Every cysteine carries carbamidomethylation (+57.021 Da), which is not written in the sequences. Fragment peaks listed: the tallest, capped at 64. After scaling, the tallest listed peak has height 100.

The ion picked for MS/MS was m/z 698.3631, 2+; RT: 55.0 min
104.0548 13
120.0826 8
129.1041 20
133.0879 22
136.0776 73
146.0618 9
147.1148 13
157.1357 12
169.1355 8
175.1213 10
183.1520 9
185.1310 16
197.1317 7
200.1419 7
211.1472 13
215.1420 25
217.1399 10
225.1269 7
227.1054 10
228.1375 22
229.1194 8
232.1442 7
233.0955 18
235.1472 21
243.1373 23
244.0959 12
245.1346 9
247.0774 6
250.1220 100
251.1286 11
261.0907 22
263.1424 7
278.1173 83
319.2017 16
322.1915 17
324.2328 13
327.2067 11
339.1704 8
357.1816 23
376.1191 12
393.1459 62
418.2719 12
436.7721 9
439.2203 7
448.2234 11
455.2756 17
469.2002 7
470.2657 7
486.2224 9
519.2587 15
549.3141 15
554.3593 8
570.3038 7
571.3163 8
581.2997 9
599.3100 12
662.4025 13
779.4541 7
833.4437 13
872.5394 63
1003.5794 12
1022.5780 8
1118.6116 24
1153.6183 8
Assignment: NYDMPIIMVTAK
Estimated confidence: secure
Mods: none; Formula: C62H102N14O18S2; Calculated mass: 1394.6938 Da; Precursor error: +12.8 ppm; Precursor neutral mass: 1394.712 Da; Order not fixed by the main ion series: N1-Y2, P5-I6, T10-A11
Ions assigned:
104.0548 13 immonium M
120.0826 8 ?
129.1041 20 y1-H2O
133.0879 22 ?
136.0776 73 immonium Y
146.0618 9 ?
147.1148 13 y1
157.1357 12 ?
169.1355 8 ?
175.1213 10 ?
183.1520 9 int. PI-CO
185.1310 16 ?
197.1317 7 ?
200.1419 7 y2-H2O
211.1472 13 int. PI
215.1420 25 ?
217.1399 10 int. IM-CO
225.1269 7 ?
227.1054 10 ?
228.1375 22 ?
229.1194 8 ?
232.1442 7 ?
233.0955 18 ?
235.1472 21 ?
243.1373 23 ?
244.0959 12 ?
245.1346 9 int. IM
247.0774 6 int. DM
250.1220 100 a2
251.1286 11 ?
261.0907 22 b2-NH3
263.1424 7 ?
278.1173 83 b2
319.2017 16 y3
322.1915 17 ?
324.2328 13 int. PII
327.2067 11 ?
339.1704 8 ?
357.1816 23 ?
376.1191 12 b3-NH3
393.1459 62 b3
418.2719 12 y4
436.7721 9 y8^2
439.2203 7 ?
448.2234 11 ?
455.2756 17 int. MPII
469.2002 7 ?
470.2657 7 ?
486.2224 9 ?
519.2587 15 ?
549.3141 15 y5
554.3593 8 ?
570.3038 7 ?
571.3163 8 ?
581.2997 9 ?
599.3100 12 ?
662.4025 13 y6
779.4541 7 ?
833.4437 13 ?
872.5394 63 y8
1003.5794 12 y9
1022.5780 8 ?
1118.6116 24 y10
1153.6183 8 ?

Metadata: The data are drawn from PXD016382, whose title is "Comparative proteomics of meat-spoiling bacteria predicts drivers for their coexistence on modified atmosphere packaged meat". The sample: material: bacterial cells; medium: meat simulation medium; time: exponential growth phase. Proteolysis was carried out with trypsin. Tandem mass spectra were obtained on Q Exactive HF-X by means of HCD fragmentation.